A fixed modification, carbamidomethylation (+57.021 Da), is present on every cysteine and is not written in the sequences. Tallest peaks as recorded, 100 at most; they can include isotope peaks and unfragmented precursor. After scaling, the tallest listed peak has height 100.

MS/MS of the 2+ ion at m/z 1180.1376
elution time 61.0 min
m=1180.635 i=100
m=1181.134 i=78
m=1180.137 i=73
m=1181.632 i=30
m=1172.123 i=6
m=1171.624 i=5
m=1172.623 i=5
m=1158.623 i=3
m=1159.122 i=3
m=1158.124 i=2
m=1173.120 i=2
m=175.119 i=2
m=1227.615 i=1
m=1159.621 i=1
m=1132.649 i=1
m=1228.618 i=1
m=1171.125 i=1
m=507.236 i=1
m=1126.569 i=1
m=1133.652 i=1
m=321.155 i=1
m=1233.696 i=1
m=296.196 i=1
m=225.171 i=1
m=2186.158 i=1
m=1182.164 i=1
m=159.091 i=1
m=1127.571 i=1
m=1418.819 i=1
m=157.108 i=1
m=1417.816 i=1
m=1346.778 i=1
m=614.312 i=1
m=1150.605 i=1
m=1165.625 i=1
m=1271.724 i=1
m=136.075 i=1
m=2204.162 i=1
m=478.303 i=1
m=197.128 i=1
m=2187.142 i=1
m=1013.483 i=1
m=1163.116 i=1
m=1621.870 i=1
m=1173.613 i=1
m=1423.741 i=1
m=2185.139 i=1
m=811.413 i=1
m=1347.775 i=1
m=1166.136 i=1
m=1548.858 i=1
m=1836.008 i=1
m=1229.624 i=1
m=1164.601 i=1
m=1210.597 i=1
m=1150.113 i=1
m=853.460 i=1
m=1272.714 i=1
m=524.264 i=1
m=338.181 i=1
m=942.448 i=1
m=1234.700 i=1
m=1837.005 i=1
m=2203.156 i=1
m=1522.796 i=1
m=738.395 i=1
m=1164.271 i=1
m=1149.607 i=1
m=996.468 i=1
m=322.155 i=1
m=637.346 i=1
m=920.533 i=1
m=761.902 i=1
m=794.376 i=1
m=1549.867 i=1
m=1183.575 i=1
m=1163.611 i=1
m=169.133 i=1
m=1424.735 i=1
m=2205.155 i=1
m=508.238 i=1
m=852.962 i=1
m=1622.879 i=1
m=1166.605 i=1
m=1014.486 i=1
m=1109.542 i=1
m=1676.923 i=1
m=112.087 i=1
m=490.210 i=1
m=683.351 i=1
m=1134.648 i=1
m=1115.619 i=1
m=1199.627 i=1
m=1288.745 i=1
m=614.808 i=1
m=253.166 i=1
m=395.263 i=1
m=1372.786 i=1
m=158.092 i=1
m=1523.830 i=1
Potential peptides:
1. RIYSYQMALTPVVVTLWYR [very strong]
Monoisotopic mass: 2358.2558 Da
Precursor mass error: +2.0 ppm
Explained intensity: 95%
Bonds covered: 14 of 18
Protein's organism: Homo sapiens
Annotated peaks: imm. R-NH3 (112.087); imm. Y (136.075); y1-H2O (157.108); y1-NH3 (158.092); imm. W (159.091); int(PV-CO) (169.133); y1 (175.119); int(PV) (197.128); b2-NH3 (253.166); int(PVV) (296.196); y2-NH3 (321.155); y2-NH3 13C (322.155); y2 (338.181); int(PVVV) (395.263); y3-NH3 (507.236); y3-NH3 13C (508.238); y3 (524.264); b10^2 (614.312); b10^2 13C (614.808); y4 (637.346); b5 (683.351); y5 (738.395); b13^2 (761.902); b6-NH3 (794.376); b6 (811.413); b15-H2O^2 (852.962); b15-NH3^2 (853.460); b7 (942.448); b8-NH3 (996.468); b8 (1013.483); b8 13C (1014.486); b9-NH3 (1109.542); y9-NH3 (1115.619); b9 (1126.569); b9 13C (1127.571); y9 (1132.649); y9 13C (1133.652); y9 13C2 (1134.648); precursor-H2O^2 (1171.125); precursor-NH3^2 (1171.624); precursor-NH3^2 13C (1172.123); precursor-NH3^2 13C2 (1172.623); precursor-NH3^2 13C3 (1173.120); precursor^2 (1180.137); precursor^2 13C (1180.635); precursor^2 13C2 (1181.134); precursor^2 13C3 (1181.632); a10 (1199.627); b10-NH3 (1210.597); b10 (1227.615); b10 13C (1228.618); b10 13C2 (1229.624); y10 (1233.696); y10 13C (1234.700); y11 (1346.778); y11 13C (1347.775); y12 (1417.816); y12 13C (1418.819); b12 (1423.741); b12 13C (1424.735); b13 (1522.796); y13 (1548.858); y13 13C (1549.867); b14 (1621.870); b14 13C (1622.879); y14 (1676.923); b16 (1836.008); b16 13C (1837.005); b18 (2185.139); y18-NH3 (2186.158); y18 (2203.156); y18 13C (2204.162); y18 13C2 (2205.155)

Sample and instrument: Sample species: Homo sapiens. Fragmentation by HCD.